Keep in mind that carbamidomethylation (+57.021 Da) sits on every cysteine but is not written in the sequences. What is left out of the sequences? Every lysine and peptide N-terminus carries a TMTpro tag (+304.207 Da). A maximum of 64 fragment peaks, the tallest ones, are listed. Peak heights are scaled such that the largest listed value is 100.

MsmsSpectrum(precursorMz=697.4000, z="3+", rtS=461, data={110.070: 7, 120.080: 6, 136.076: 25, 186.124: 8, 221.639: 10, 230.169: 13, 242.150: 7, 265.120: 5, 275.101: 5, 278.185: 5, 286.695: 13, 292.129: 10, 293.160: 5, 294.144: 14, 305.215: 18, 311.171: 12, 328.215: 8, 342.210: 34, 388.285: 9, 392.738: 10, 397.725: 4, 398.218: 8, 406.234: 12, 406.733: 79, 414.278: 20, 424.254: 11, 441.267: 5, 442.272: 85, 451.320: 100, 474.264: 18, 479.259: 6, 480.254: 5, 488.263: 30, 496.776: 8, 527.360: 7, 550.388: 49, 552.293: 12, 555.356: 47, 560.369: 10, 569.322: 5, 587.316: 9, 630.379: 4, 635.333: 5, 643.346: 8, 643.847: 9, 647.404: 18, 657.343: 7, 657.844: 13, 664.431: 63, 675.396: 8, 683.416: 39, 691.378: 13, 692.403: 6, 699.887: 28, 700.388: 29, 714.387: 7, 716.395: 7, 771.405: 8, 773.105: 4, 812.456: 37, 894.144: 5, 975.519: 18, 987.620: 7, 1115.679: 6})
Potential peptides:
  HLQEYQD(-18.01)LLNVK [0.85]
Mass error: -1.7 ppm
Matched intensity: 69%
Bond coverage: 10 of 11
Observed mass: 2089.178 Da
Identified fragments:
110.070,immonium H
136.076,immonium Y
221.639,b1++
242.150,LQ internal
278.185,b2++
292.129,YQ internal
305.215,cleaved tag
342.210,b3++
397.725,b4-H2O++
398.218,b4-NH3++
406.733,b4++
414.278,a1+
442.272,b1+
451.320,y1+
479.259,b5-H2O++
488.263,b5++
527.360,a2+
550.388,y2+
552.293,b6++
555.356,b2+
647.404,y3-NH3+
657.343,b8++
664.431,y3+
683.416,b3+
812.456,b4+
975.519,b5+
987.620,y6+
1115.679,y7+

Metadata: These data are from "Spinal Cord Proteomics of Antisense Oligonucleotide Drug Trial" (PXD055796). The sample originates from Homo sapiens. Digestion protease: trypsin. Note that the data were acquired on Orbitrap Astral with HCD fragmentation.